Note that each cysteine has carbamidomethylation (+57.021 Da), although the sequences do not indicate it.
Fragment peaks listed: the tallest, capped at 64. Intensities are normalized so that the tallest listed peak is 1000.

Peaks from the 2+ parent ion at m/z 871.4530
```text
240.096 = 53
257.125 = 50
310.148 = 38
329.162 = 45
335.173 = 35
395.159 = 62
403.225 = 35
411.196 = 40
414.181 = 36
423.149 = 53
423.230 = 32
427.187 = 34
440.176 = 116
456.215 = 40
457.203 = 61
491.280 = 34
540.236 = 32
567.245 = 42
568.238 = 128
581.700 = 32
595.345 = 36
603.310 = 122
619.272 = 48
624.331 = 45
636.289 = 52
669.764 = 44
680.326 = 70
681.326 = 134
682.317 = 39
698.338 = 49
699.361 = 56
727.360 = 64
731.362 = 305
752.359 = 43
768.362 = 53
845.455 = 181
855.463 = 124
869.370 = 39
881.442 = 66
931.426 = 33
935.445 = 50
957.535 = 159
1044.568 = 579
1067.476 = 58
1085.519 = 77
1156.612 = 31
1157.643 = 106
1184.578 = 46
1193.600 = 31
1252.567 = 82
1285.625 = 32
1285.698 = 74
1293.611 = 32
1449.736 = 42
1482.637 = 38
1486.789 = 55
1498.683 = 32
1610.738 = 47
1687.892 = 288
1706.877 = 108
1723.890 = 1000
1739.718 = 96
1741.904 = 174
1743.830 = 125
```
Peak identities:
403.23,y3
603.31,y5
731.36,y6
957.54,y8
1044.57,y9
1157.64,y10
1285.70,y11
257.13,b2
457.20,b4
698.34,b6
699.36,y12-NH3++
240.10,b2-NH3
310.15,b3-H2O
440.18,b4-NH3
567.25,b5-H2O
568.24,b5-NH3
680.33,b6-H2O
681.33,b6-NH3
768.36,b7-NH3
881.44,b8-NH3
1193.60,b11-NH3
1741.90,parent
Likeliest peptide: QQAEQISILQAEVER
Assignment confidence: 0.99
PTMs: none
Elemental formula: C73H124N22O27
Calculated mass: 1740.9006 Da
Mass error: -5.3 ppm
Cleavages seen: 8 of 14
From protein: Cilia- and flagella-associated protein 43 (Cfap43, E9Q7R9)
Position in protein: 1656-1670
Measured neutral mass: 1740.891 Da

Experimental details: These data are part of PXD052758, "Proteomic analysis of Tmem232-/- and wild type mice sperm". Species: Mus musculus. Proteins were subjected to digestion with trypsin. What were the spectra measured on? timsTOF Pro. Processing: isotope clusters collapsed and converted to charge 1; other peaks left as measured.